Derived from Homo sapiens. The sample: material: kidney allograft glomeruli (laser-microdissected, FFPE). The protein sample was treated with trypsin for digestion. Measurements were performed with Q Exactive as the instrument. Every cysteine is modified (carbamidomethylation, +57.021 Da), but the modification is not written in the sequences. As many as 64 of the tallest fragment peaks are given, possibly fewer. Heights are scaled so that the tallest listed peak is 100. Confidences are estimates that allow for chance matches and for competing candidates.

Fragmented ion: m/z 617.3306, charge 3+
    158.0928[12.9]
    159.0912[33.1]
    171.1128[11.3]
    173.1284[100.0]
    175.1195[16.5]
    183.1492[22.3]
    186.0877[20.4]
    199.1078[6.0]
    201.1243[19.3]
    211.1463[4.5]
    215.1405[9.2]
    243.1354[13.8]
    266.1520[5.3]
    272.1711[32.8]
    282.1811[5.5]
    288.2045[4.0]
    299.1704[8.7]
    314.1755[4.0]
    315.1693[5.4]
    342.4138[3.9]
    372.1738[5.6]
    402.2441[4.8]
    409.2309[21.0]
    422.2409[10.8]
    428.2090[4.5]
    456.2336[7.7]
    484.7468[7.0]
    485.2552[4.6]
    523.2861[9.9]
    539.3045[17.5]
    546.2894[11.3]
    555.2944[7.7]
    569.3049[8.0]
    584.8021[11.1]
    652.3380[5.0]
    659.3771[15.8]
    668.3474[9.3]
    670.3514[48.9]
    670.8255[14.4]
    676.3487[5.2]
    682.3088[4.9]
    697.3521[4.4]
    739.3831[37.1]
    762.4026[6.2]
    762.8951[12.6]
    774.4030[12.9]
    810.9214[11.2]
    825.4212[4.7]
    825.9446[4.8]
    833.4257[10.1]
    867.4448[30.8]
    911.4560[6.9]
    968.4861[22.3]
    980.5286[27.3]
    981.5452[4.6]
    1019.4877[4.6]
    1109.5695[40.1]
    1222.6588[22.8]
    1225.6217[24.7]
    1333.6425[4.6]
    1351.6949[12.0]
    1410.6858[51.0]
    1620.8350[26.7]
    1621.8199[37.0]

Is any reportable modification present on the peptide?
Yes, record deamidation on Q12.

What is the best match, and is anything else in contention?
TVNALEIELQAQ[+0.9840]HNLR - 99%

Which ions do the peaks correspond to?
y1-NH3 = 158.0928; a2 = 173.1284; y1 = 175.1195; b2 = 201.1243; y2 = 288.2045; internal NAL = 299.1704; b3 = 315.1693; internal EIE = 372.1738; y3 = 402.2441; y4 = 539.3045; y9-H2O++ = 546.2894; y9++ = 555.2944; y5 = 668.3474; y11++ = 676.3487; y6 = 739.3831; y14++ = 825.4212; y7 = 867.4448; y8 = 980.5286; y9 = 1109.5695; y10 = 1222.6588; y11 = 1351.6949